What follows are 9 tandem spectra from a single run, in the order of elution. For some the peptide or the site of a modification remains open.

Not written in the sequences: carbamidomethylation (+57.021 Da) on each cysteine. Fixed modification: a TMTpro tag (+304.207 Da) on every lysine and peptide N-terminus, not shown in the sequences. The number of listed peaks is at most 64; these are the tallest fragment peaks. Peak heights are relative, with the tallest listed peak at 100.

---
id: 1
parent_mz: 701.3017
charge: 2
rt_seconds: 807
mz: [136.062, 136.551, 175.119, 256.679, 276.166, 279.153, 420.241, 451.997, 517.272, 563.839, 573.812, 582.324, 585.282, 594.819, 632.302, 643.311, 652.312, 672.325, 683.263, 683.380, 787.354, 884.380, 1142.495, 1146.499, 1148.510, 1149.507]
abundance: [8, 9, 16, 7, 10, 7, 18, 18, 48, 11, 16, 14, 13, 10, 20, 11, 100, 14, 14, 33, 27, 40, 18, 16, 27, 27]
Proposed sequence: DHDDTAS[+79.9663]TR
Match probability: 0.70
Other candidates: DHDDT[+79.9663]ASTR, 0.25
Protein match: Homeobox protein Meis1 (MEIS1, O00470)
Matched peaks (best match): y1 (175.119), y2 (276.166), b1 (420.241), y5-H3PO4 (517.272), y6-H3PO4 (632.302), prec-H3PO4++ (652.312), b3 (672.325), b4 (787.354), y8-H3PO4 (884.380)

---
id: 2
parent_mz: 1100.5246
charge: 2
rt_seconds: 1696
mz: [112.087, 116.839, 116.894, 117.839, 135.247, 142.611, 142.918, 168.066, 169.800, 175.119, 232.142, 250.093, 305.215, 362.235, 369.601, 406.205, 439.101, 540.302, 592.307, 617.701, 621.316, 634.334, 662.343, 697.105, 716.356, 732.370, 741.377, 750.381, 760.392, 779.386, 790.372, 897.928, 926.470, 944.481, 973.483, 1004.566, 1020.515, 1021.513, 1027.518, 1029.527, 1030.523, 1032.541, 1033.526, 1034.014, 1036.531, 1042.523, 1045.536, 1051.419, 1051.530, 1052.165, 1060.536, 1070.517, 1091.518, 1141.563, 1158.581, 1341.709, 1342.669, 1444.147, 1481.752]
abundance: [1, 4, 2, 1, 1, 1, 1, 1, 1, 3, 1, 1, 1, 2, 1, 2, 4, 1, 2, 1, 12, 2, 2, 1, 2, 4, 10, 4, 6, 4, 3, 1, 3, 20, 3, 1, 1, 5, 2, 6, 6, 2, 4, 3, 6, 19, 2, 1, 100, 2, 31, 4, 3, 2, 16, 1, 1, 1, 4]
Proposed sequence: GGSDGTPRGS[+79.9663]PSPASVSSGR
Match probability: 0.98
Other candidates: nothing close
Elemental formula: C79[13C]7H144N27[15N]2O36P | Protein match: Serine/threonine-protein kinase A-Raf (ARAF, P10398) | Stretches of unproven order: G2-D4, G5-T6, P7-R8, G9-S10, P11-S12, P13-A14, S15-V16
Matched peaks: immonium R-NH3 (112.087), y1 (175.119), y2 (232.142), tag ion (305.215), b1 (362.235), y4 (406.205), y6 (592.307), b4 (621.316), y14-H3PO4++ (662.343), y16-H3PO4++ (741.377), y8 (760.392), b6 (779.386), y16++ (790.372), b16++ (897.928), y10-H2O (926.470), y10 (944.481), b8 (1032.541), prec-H3PO4++ (1051.530), y12-H3PO4 (1070.517), prec-H2O++ (1091.518), b10-H3PO4 (1158.581), b12-H3PO4 (1342.669), y16-H3PO4 (1481.752)

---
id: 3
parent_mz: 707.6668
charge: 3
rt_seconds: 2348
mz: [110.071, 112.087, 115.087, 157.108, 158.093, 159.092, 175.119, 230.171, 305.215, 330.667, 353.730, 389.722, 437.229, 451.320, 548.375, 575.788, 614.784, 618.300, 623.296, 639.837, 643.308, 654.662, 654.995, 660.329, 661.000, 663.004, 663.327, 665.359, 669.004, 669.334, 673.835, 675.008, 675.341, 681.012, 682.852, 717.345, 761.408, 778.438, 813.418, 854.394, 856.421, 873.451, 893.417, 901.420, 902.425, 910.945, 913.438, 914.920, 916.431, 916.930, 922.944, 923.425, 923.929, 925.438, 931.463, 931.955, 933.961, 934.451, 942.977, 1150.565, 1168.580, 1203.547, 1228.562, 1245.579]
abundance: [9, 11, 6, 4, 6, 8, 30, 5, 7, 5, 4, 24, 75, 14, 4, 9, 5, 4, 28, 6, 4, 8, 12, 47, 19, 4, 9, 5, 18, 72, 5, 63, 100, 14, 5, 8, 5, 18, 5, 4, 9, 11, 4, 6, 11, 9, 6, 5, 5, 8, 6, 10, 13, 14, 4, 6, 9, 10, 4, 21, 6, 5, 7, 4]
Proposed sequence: TRTDS[+79.9663]TSDGRPAWMR
Match probability: 0.55
Other candidates: TRTDST[+79.9663]SDGRPAWMR, 0.20; TRTDSTS[+79.9663]DGRPAWMR, 0.10
Protein match: Cytoplasmic dynein 1 heavy chain 1 (DYNC1H1, Q14204)
Matched peaks (best match): immonium R-NH3 (112.087), y1-H2O (157.108), y1-NH3 (158.093), immonium W (159.092), y1 (175.119), tag ion (305.215), y5++ (330.667), b4++ (389.722), y7++ (437.229), b8-H3PO4++ (575.788), y11-H3PO4++ (623.296), y5-NH3 (643.308), y5 (660.329), prec-H3PO4+++ (675.008), prec-H3PO4+++ M+1 (675.341), b4-NH3 (761.408), b4 (778.438), y7-NH3 (856.421), y7 (873.451), b8-H3PO4 (1150.565), y11-H3PO4 (1245.579)

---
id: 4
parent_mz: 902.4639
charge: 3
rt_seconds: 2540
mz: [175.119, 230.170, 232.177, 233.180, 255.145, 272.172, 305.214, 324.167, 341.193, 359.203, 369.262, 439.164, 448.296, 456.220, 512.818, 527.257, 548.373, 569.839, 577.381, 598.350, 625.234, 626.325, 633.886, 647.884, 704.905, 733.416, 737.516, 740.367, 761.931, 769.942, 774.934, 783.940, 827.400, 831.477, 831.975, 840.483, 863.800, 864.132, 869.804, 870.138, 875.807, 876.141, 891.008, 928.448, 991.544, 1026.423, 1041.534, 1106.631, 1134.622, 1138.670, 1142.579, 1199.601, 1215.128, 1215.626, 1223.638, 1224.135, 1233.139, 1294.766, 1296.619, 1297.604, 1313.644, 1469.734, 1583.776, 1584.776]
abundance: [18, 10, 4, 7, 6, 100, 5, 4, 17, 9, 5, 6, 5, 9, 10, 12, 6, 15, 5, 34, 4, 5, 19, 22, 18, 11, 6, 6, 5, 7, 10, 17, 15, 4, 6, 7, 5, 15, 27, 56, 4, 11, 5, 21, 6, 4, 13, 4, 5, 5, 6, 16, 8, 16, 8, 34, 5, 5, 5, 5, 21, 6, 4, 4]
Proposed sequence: KGTENGVNGTLTSNVADS[+79.9663]PR
Match probability: 0.99
Other candidates: nothing close
Elemental formula: C97[13C]14H188N29[15N]4O42P | Protein match: Translocating chain-associated membrane protein 1 (TRAM1, Q15629) | Stretches of unproven order: G2-T3, S13-N14, A16-S18
Matched peaks: y1 (175.119), y2-NH3 (255.145), y2 (272.172), tag ion (305.214), y3-H3PO4 (341.193), b1++ (369.262), b3++ (448.296), y4-H3PO4 (456.220), b4++ (512.818), y5-H3PO4 (527.257), b5++ (569.839), b6++ (598.350), y5 (625.234), y6-H3PO4 (626.325), b7++ (647.884), b8++ (704.905), b9++ (733.416), b1 (737.516), y7-H3PO4 (740.367), b10-H2O++ (774.934), b10++ (783.940), y8-H3PO4 (827.400), b11-H2O++ (831.477), b11-NH3++ (831.975), b11++ (840.483), prec-H3PO4+++ (869.804), prec-H3PO4+++ M+1 (870.138), b12++ (891.008), y9-H3PO4 (928.448), b14++ (991.544), y9 (1026.423), y10-H3PO4 (1041.534), b5 (1138.670), y11-H3PO4 (1142.579), y12-H3PO4 (1199.601), b7 (1294.766), y13-H3PO4 (1313.644), y15-H3PO4 (1469.734), y16-H3PO4 (1583.776), y16-H3PO4 M+1 (1584.776)

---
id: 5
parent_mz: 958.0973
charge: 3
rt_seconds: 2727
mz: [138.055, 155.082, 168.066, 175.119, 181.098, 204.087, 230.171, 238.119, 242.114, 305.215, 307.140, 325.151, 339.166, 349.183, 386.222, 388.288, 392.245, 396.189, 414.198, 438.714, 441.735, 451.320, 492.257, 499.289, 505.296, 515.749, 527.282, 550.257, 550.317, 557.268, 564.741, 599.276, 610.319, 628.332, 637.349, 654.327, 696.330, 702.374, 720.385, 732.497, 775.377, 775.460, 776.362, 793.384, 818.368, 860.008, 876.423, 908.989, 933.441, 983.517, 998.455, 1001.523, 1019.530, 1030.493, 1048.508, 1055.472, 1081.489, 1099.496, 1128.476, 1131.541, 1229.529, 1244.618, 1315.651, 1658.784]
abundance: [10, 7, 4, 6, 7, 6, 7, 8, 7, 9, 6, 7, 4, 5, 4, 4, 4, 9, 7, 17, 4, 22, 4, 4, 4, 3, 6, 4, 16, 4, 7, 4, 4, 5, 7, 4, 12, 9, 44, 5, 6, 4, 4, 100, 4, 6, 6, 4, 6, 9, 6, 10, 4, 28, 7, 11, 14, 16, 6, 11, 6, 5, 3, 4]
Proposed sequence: SGTST[+79.9663]PTTPGSTAITPGT[+79.9663]PPSYSSR
Match probability: 0.85
Other candidates: anything else, 0.15
Elemental formula: C109[13C]7H189N29[15N]2O49P2 | Protein match: Microtubule-associated protein 2 (MAP2, P11137) | Stretches of unproven order: G2-T3, P6-I14, P16-T18, S21-Y22
Matched peaks: internal-PG (155.082), y1 (175.119), internal-PGS (242.114), tag ion (305.215), y3 (349.183), b1 (392.245), internal-PGSTA (414.198), y8-H3PO4++ (438.714), y10-H3PO4++ (515.749), internal-PGSTAI (527.282), b3 (550.317), y10++ (564.741), y5 (599.276), b4 (637.349), y6 (696.330), b5-H3PO4 (720.385), y7-H2O (775.377), y7-NH3 (776.362), y7 (793.384), b5 (818.368), y8-H3PO4 (876.423), y9-H3PO4 (933.441), b7-H2O (998.455), b8-H3PO4 (1019.530), y10-H3PO4 (1030.493), b8-H2O (1099.496), y10 (1128.476), y11-H3PO4 (1131.541), y11 (1229.529), y12-H3PO4 (1244.618), y13-H3PO4 (1315.651)

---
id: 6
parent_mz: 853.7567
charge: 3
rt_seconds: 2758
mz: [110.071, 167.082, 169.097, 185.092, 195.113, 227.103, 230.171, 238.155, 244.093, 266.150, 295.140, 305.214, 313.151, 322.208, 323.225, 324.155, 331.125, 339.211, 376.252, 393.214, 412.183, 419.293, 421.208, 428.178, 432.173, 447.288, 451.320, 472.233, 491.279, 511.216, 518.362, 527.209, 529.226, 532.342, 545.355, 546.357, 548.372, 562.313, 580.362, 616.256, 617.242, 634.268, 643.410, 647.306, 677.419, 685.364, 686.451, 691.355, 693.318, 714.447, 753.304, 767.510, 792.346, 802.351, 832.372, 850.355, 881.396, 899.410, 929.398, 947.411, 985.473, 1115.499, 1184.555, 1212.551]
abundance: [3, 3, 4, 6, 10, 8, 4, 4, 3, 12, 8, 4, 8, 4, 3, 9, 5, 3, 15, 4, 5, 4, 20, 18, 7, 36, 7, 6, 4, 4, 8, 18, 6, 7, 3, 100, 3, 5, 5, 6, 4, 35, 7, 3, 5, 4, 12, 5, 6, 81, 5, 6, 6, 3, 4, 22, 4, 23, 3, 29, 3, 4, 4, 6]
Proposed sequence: AAVPAPPPEPEGQDPPAPSQDTS
Match probability: 0.90
Other candidates: nothing close
Elemental formula: C105[13C]7H172N26[15N]2O40 | Protein match: Biorientation of chromosomes in cell division protein 1 (BOD1, Q96IK1) | Stretches of unproven order: P6-D14, P16-A17, P18-S23
Matched peaks: internal-PS-H2O (167.082), internal-PA (169.097), internal-PS (185.092), internal-PP (195.113), internal-PE (227.103), internal-QD (244.093), internal-PAP (266.150), internal-PSQ-H2O (295.140), tag ion (305.214), internal-PSQ (313.151), internal-PPE (324.155), internal-SQD (331.125), b1 (376.252), internal-PEGQ (412.183), a2 (419.293), internal-PPPE (421.208), internal-PSQD (428.178), y4-H2O (432.173), b2 (447.288), a3 (518.362), internal-PEGQD (527.209), internal-PSQDT (529.226), b3 (546.357), y6-H2O (616.256), y6-NH3 (617.242), y6 (634.268), b4 (643.410), internal-PPPEPE (647.306), a5 (686.451), b5 (714.447), y8 (802.351), y9-H2O (881.396), y9 (899.410)

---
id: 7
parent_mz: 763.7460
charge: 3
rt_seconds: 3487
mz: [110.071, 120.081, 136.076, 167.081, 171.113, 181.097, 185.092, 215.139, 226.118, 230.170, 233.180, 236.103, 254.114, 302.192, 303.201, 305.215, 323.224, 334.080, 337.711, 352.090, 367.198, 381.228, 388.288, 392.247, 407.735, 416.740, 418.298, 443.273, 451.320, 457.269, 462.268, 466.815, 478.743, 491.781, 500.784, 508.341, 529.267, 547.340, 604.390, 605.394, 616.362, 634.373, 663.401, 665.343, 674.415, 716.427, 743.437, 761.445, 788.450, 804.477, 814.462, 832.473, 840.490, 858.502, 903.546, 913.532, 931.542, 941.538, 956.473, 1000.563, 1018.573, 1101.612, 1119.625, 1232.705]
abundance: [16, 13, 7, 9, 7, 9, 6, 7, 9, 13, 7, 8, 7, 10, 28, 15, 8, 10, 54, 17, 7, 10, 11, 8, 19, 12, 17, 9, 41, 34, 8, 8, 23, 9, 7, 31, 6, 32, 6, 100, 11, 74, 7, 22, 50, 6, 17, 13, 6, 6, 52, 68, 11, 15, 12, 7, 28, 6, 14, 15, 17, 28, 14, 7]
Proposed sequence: LESPTVSTLTPSS[+79.9663]PGK
Match probability: 0.98
Other candidates: nothing close
Elemental formula: C85[13C]14H168N19[15N]4O35P | Protein match: Pyrroline-5-carboxylate reductase 2 (PYCR2, Q96C36) | Stretches of unproven order: P4-T5, P11-S13
Matched peaks: internal-SP-H2O (167.081), internal-SP (185.092), internal-TL (215.139), y3++ (303.201), tag ion (305.215), internal-PSS[+79.9663]-H2O (334.080), y4-H3PO4++ (337.711), internal-PSS[+79.9663] (352.090), y5-H3PO4++ (381.228), b1 (418.298), y1 (451.320), y6++ (478.743), y2 (508.341), y7++ (529.267), b2 (547.340), y3 (605.394), b3-H2O (616.362), b3 (634.373), y4-H3PO4 (674.415), y5-H3PO4 (761.445), a5 (804.477), b5-H2O (814.462), b5 (832.473), y6-H3PO4 (858.502), a6 (903.546), b6-H2O (913.532), b6 (931.542), y6 (956.473), b7-H2O (1000.563), b7 (1018.573), b8-H2O (1101.612), b8 (1119.625), b9 (1232.705)

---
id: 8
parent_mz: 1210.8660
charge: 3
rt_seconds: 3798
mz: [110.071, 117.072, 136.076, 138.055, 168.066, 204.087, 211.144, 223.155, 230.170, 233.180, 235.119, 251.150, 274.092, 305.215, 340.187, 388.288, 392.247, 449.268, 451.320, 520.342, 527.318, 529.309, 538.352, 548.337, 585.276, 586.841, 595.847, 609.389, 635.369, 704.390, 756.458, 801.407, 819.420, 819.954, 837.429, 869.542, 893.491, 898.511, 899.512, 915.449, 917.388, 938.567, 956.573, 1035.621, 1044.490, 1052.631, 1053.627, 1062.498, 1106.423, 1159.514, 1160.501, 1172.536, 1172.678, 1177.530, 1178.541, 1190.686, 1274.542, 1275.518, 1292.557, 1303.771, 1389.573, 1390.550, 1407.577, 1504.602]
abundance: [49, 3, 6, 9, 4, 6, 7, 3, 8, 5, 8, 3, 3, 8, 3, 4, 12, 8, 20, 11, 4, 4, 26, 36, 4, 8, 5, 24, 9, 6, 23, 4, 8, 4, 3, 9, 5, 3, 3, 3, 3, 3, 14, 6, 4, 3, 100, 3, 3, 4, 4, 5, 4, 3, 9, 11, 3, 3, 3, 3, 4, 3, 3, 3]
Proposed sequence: SGVSS[+79.9663]DNEDDDDEEDGNYLHPSLFASK
Match probability: 0.95
Other candidates: nothing close
Elemental formula: C137[13C]14H227N34[15N]4O63P | Protein match: Splicing factor, suppressor of white-apricot homolog (SFSWAP, Q12872) | Stretches of unproven order: S5-D6, N7-D9, D10-Y18
Matched peaks: immonium H (110.071), immonium Y (136.076), internal-LH-CO (223.155), internal-HP (235.119), internal-LH (251.150), tag ion (305.215), b1 (392.247), b2 (449.268), y1 (451.320), a3 (520.342), y7++ (527.318), y2 (538.352), b3 (548.337), y8-H2O++ (586.841), y8++ (595.847), y3 (609.389), b4 (635.369), b5-H3PO4 (704.390), y4 (756.458), b6-H3PO4 (819.420), y5 (869.542), b6 (917.388), y6-H2O (938.567), y6 (956.573), y7-H2O (1035.621), y7 (1053.627), b8-H3PO4 (1062.498), y8-H2O (1172.678), b9-H3PO4 (1177.530), y18++ (1178.541), y8 (1190.686), b9 (1275.518), b10-H3PO4 (1292.557), y9 (1303.771), b11-H3PO4 (1407.577)

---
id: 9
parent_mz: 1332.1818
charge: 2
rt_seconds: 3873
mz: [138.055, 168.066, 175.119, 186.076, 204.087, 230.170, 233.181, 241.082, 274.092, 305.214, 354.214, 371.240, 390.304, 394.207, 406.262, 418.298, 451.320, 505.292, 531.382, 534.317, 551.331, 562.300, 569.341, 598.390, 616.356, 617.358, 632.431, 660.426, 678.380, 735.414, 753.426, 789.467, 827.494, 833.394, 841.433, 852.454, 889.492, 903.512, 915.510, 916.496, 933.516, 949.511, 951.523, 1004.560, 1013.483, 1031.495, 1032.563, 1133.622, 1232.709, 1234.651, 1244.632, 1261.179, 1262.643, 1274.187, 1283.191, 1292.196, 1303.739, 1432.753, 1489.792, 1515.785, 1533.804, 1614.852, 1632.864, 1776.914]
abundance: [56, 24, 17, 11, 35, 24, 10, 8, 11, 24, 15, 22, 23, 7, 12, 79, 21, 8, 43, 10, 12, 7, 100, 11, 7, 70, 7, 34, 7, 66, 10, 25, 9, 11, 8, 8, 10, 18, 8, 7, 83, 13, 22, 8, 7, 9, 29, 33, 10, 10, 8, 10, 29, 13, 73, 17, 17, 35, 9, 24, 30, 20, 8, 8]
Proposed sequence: LLEENETEAVTVPTPS[+79.9663]PTPVR
Match probability: 0.95
Other candidates: nothing close
Elemental formula: C107[13C]7H189N26[15N]2O42P | Protein match: BAR/IMD domain-containing adapter protein 2-like 1 (BAIAP2L1, Q9UHR4) | Stretches of unproven order: T7-E8, A9-V10, P13-T14, P15-S16, P17-T18, P19-V20
Matched peaks: y1 (175.119), tag ion (305.214), y3-NH3 (354.214), y3 (371.240), a1 (390.304), b1 (418.298), b2 (531.382), y5-H2O (551.331), y5 (569.341), a3 (632.431), b3 (660.426), y7-H3PO4 (735.414), b4 (789.467), y7 (833.394), b5 (903.512), y9-H3PO4 (933.516), a6 (1004.560), y9-H2O (1013.483), y9 (1031.495), b6 (1032.563), y12-H3PO4 (1232.709), a8 (1234.651), b8-H2O (1244.632), b8 (1262.643), prec-H3PO4++ (1283.191), y13-H3PO4 (1303.739), b10 (1432.753), b11-H2O (1515.785), b11 (1533.804), b12-H2O (1614.852), b12 (1632.864), y17-H3PO4 (1776.914)

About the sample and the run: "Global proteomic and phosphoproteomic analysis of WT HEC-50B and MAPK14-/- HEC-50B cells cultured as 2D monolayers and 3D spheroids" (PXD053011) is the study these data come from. The sample originates from Homo sapiens. The study asks how 3D spheroid culture, which mimics malignant peritoneal effusion, changes the proteome and phosphoproteome of high grade endometrial carcinoma cells, and whether the kinase MAPK14 (p38a) is needed for these changes. Wild type and MAPK14 knockout HEC-50B cells were grown as 2D monolayers or 3D spheroids for 12 days in biological triplicate, then TMTpro 16plex labelled and pooled. These runs are the phosphopeptide-enriched fractions of the pooled plex. Experimental condition: strain: HEC-50B; material: cells; time: 12 days culture; extract: phosphopeptides (Fe-NTA enrichment); mixed conditions: wild type and MAPK14 knockout, 2D monolayer and 3D spheroid; fraction: 1. Enzymatic digestion was performed using trypsin. Which instrument and fragmentation? Orbitrap Exploris 480 and HCD.